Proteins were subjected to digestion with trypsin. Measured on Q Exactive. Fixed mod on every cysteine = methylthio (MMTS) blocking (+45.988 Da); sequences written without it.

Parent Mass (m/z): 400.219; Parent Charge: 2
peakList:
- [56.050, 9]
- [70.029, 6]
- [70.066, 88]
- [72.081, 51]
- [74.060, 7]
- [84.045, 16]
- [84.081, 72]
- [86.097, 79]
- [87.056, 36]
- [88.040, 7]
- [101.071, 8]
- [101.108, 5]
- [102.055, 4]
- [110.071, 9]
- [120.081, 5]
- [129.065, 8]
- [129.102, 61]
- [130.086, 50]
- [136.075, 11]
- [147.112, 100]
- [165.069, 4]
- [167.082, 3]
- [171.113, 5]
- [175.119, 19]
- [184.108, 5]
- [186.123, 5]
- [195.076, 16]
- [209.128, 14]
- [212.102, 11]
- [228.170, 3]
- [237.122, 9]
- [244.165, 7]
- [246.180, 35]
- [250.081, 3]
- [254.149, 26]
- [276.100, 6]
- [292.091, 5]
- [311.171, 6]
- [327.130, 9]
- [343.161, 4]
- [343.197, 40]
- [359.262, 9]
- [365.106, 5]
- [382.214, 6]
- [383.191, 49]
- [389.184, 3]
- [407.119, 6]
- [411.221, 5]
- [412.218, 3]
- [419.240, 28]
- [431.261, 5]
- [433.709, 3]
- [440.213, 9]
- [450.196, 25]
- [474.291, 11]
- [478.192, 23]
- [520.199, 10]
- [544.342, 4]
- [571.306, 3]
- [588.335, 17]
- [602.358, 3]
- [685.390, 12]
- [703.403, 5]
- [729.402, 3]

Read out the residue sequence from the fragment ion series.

The uncharged mass of the precursor at m/z 400.219 (2+) is 798.423 Da.

y series read C-terminus first; origin at water plus a proton (19.018):
y1 147.112: +128.094 = K
y2 246.180: +99.068 = V
y3 359.262: +113.082 = L/I
y4 474.291: +115.029 = D
y5 588.335: +114.044 = N
y6 685.390: +97.055 = P
Last y ion to MH+: 114.04 = N

Record: peptide NPNDIVK, matched; mass 798.424 Da, calculated. The masses do not tell L from I, so that choice is not read from the ladders.

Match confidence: high
What each peak is:
mz,ion
147.112,y1
246.180,y2
359.262,y3
474.291,y4
588.335,y5
685.390,y6
343.197,y6^2
212.102,b2
129.102,y1-18
130.086,y1-17
228.170,y2-18
571.306,y5-17
195.076,b2-17
87.056,a1
184.108,a2
327.130,int(PND)
343.161,int(NDI)
440.213,int(PNDI)
70.066,P immonium
72.081,V immonium
84.081,K-17 immonium
86.097,L/I immonium
88.040,D immonium
101.108,K immonium